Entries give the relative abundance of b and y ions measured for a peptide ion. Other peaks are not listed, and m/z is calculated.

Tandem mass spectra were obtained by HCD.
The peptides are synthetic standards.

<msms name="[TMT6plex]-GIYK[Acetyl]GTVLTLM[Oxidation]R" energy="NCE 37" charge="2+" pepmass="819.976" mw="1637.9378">
<peak_mz>175.119 287.192 322.154 400.276 446.260 495.795 563.339 602.861 733.445 790.466 891.514 906.508 990.582 1103.666 1204.714 1317.798</peak_mz>
<rel>78 100 3 93 19 3 58 13 66 34 74 4 66 40 23 6</rel>
<annotation>"y1" "b1" "y2" "b2" "b6 2+" "b7 2+" "b3" "b9 2+" "b4" "b5" "b6" "y8" "b7" "b8" "b9" "b10"</annotation>
</msms>

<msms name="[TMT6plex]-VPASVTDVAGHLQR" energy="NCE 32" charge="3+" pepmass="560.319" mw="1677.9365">
<peak_mz>175.119 277.164 303.178 305.675 329.239 341.193 390.727 416.262 448.241 497.328 498.765 548.299 553.320 584.361 591.815 610.342 632.348 675.860 681.379 683.429 688.890 752.920 780.448 784.477 895.474 899.504 996.522 998.572 1069.609 1095.591 1126.631 1182.623</peak_mz>
<rel>11 16 11 16 34 21 20 17 8 23 17 3 18 88 2 83 6 8 100 42 2 3 29 8 39 66 34 8 4 2 7 1</rel>
<annotation>"y1" "y4 2+" "y2" "y5 2+" "b1" "y6 2+" "y7 2+" "y3" "y8 2+" "b3" "y9 2+" "y10 2+" "y4" "b4" "y11 2+" "y5" "b11 2+" "y13 2+" "y6" "b5" "b12 2+" "b13 2+" "y7" "b6" "y8" "b7" "y9" "b8" "b9" "y10" "b10" "y11"</annotation>
</msms>

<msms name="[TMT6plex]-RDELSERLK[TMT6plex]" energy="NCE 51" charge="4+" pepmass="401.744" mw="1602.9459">
<peak_mz>193.639 251.153 315.674 323.234 372.216 376.276 386.271 387.755 415.732 431.271 480.253 489.360 501.298 558.304 630.341 743.425 959.500</peak_mz>
<rel>43 100 77 3 9 79 9 2 11 9 7 31 13 2 10 2 3</rel>
<annotation>"b1 2+" "b2 2+" "b3 2+" "y3 2+" "b4 2+" "y1" "b1" "y4 2+" "b5 2+" "y5 2+" "b6 2+" "y2" "b2" "b7 2+" "b3" "b4" "b6"</annotation>
</msms>

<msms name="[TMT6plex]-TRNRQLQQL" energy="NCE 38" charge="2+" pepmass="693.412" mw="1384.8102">
<peak_mz>260.160 379.235 443.264 487.319 499.806 563.836 627.865 757.463 785.463 899.506</peak_mz>
<rel>19 19 19 24 33 86 100 19 29 33</rel>
<annotation>"y2" "b4 2+" "b5 2+" "b2" "b6 2+" "b7 2+" "b8 2+" "b4" "y6" "y7"</annotation>
</msms>

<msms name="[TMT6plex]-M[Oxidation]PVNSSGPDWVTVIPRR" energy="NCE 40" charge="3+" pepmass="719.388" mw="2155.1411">
<peak_mz>175.119 214.640 271.182 320.716 331.220 371.240 377.206 420.774 428.273 474.258 513.814 541.357 573.327 619.854 640.425 648.365 687.370 691.881 735.397 741.473 774.402 792.418 840.541 841.952 861.434 890.479 918.455 1026.621 1130.535 1141.648 1238.700 1295.722</peak_mz>
<rel>100 10 5 4 4 13 37 7 36 2 51 17 13 8 14 10 15 7 4 48 7 5 19 3 11 25 14 19 14 6 3 4</rel>
<annotation>"y1" "y3 2+" "y4 2+" "y5 2+" "y2" "y6 2+" "b1" "y7 2+" "y3" "b2" "y8 2+" "y4" "b3" "y10 2+" "y5" "y11 2+" "b4" "y12 2+" "y13 2+" "y6" "b5" "y14 2+" "y7" "y15 2+" "b6" "y16 2+" "b7" "y8" "b9" "y9" "y10" "y11"</annotation>
</msms>

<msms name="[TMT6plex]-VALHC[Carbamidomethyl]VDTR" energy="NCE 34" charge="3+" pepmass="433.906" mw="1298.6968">
<peak_mz>175.119 276.167 325.650 325.713 329.239 391.194 394.179 400.276 405.728 455.263 486.240 490.262 512.776 513.360 650.293 650.419 787.352</peak_mz>
<rel>9 100 1 18 12 9 8 56 12 1 1 13 15 82 37 10 4</rel>
<annotation>"y1" "y2" "y5 2+" "b4 2+" "b1" "y3" "y6 2+" "b2" "b5 2+" "b6 2+" "y8 2+" "y4" "b7 2+" "b3" "y5" "b4" "y6"</annotation>
</msms>

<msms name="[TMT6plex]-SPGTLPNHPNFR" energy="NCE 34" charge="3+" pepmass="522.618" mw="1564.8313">
<peak_mz>175.119 267.145 317.202 322.187 335.675 392.696 436.230 441.222 471.276 497.764 517.285 533.283 572.324 625.325 670.342 685.408 784.385 881.438 896.504</peak_mz>
<rel>5 4 15 2 16 4 4 33 11 2 29 100 67 3 18 46 11 33 16</rel>
<annotation>"y1" "y4 2+" "b1" "y2" "y5 2+" "y6 2+" "y3" "y7 2+" "b3" "y8 2+" "b8 2+" "y4" "b4" "y11 2+" "y5" "b5" "y6" "y7" "b7"</annotation>
</msms>

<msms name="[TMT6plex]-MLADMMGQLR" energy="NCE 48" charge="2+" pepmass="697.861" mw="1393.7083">
<peak_mz>175.119 288.203 361.211 416.262 473.283 474.295 545.332 604.324 660.359 735.364 791.399 850.391 921.428 922.440 979.461 1034.512</peak_mz>
<rel>71 22 56 3 9 26 14 5 100 32 21 2 4 5 3 4</rel>
<annotation>"y1" "y2" "b1" "y3" "y4" "b2" "b3" "y5" "b4" "y6" "b5" "y7" "y8" "b6" "b7" "y9"</annotation>
</msms>

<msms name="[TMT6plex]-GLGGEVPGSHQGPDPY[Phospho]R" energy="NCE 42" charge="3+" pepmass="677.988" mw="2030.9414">
<peak_mz>175.119 287.192 400.276 418.149 457.297 514.319 515.201 525.214 560.801 624.830 630.228 643.361 645.767 727.281 742.430 784.303 839.482 896.504 983.536 1193.474 1290.526</peak_mz>
<rel>17 5 6 1 5 13 100 2 2 1 2 65 1 5 29 15 1 5 6 1 1</rel>
<annotation>"y1" "b1" "b2" "y2" "b3" "b4" "y3" "y8 2+" "b10 2+" "b11 2+" "y4" "b5" "y11 2+" "y5" "b6" "y6" "b7" "b8" "b9" "y10" "y11"</annotation>
</msms>

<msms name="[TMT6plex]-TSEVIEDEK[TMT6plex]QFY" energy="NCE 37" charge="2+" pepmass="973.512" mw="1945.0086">
<peak_mz>182.081 331.218 418.250 547.292 646.361 745.411 759.445 809.440 814.466 882.975 888.488 943.509 1003.515 1058.536 1132.557 1187.578 1300.662 1399.731 1528.773 1615.805</peak_mz>
<rel>2 30 20 100 67 23 36 25 24 8 24 35 55 14 18 16 12 6 2 7</rel>
<annotation>"y1" "b1" "b2" "b3" "b4" "b9 2+" "b5" "b10 2+" "y4" "b11 2+" "b6" "y5" "b7" "y6" "b8" "y7" "y8" "y9" "y10" "y11"</annotation>
</msms>

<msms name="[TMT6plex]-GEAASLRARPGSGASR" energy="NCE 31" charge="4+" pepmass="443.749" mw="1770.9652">
<peak_mz>175.119 316.162 333.188 381.226 390.210 416.234 429.241 429.731 452.920 477.242 487.271 504.281 533.292 534.263 558.308 631.316 645.341</peak_mz>
<rel>25 25 12 38 38 62 25 38 62 25 100 25 62 25 50 38 25</rel>
<annotation>"y1" "y7 2+" "y3" "b9 3+" "y4" "b2" "y13 3+" "y9 2+" "y14 3+" "y5" "b3" "b14 3+" "b15 3+" "y6" "b4" "y7" "b5"</annotation>
</msms>

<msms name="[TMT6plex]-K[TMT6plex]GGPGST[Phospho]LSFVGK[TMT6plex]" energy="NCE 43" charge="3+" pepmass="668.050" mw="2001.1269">
<peak_mz>294.218 322.728 351.239 376.276 399.766 428.276 433.297 471.792 532.366 587.428 644.450 679.434 701.471 766.466 855.545 879.550</peak_mz>
<rel>6 2 32 57 5 30 100 19 41 14 7 24 9 28 6 9</rel>
<annotation>"b1 2+" "b2 2+" "b3 2+" "y1" "b4 2+" "b5 2+" "y2" "b6 2+" "y3" "b1" "b2" "y4" "b3" "y5" "b5" "y6"</annotation>
</msms>